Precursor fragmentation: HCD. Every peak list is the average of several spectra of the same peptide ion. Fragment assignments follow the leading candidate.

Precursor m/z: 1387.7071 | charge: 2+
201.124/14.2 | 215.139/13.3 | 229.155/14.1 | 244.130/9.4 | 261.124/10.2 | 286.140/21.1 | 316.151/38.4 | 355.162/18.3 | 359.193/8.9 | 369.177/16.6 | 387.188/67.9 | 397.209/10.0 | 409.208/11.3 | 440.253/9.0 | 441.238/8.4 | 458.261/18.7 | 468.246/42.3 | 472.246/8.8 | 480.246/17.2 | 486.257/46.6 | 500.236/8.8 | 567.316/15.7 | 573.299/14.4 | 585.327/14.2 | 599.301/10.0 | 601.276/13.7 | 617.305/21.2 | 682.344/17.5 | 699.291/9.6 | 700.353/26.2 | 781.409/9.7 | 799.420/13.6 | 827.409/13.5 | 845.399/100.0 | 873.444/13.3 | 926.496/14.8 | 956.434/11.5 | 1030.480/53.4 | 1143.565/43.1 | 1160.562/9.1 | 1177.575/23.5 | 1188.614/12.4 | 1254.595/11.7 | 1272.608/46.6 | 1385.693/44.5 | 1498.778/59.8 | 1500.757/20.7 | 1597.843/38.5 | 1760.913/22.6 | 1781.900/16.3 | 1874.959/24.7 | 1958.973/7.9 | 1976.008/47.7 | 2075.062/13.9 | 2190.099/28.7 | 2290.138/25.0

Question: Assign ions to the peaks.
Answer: 201.124: b2; 244.130: y2-H2O; 286.140: int DAV; 316.151: b3; 359.193: a4; 369.177: b4-H2O; 387.188: b4; 409.208: y3; 458.261: a5; 468.246: b5-H2O; 480.246: y4; 486.257: b5; 567.316: b6-H2O; 585.327: b6; 599.301: y5-H2O; 617.305: y5; 682.344: b7-H2O; 699.291: int PMHAFD; 700.353: b7; 781.409: b8-H2O; 799.420: b8; 845.399: y7; 956.434: y8-NH3; 1030.480: y9; 1143.565: y10; 1177.575: b11; 1254.595: y11-H2O; 1272.608: y11; 1385.693: y12; 1498.778: y13; 1597.843: y14; 1760.913: y15; 1874.959: y16; 1958.973: y17-NH3; 1976.008: y17; 2075.062: y18; 2190.099: y19

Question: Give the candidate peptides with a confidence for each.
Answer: SIDAVVDVTNYVLLELGQPMHAFDK
Assignment confidence: 99%
Runners-up: none found

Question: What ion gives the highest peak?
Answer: The m/z 845.399 peak is y7, meaning the last 7 residues (PMHAFDK), charge 1+.

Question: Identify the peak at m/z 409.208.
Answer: m/z: 409.208 | Ion: y3 | Description: the last 3 residues (FDK), charge 1+

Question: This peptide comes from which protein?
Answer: Phenylalanine--tRNA ligase beta subunit (pheT, P07395), residues 245 to 269.

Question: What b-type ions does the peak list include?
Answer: b2, b3, b4, b5, b6, b7, b8 and b11.